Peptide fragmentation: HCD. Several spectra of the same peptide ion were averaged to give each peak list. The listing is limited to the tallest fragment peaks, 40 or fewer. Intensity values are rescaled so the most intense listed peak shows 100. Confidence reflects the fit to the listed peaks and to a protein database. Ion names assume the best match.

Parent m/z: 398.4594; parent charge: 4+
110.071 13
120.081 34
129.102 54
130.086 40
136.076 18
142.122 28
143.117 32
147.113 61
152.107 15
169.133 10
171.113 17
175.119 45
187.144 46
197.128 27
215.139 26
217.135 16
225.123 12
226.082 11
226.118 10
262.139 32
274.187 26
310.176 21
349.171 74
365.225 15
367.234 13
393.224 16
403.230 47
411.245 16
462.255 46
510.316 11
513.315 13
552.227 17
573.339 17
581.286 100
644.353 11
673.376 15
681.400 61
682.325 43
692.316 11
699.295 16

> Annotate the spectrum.
147.113 y1; 262.139 y2; 349.171 y3; 462.255 y4; 513.315 b4; 644.353 b5; 129.102 y1-H2O; 130.086 y1-NH3

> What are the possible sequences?
KRLDMLNEELSDK
Chance of being right: 99%

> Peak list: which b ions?
b4 and b5.

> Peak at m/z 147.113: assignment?
m/z 147.113 represents y1, namely the last residue (K), charge 1+.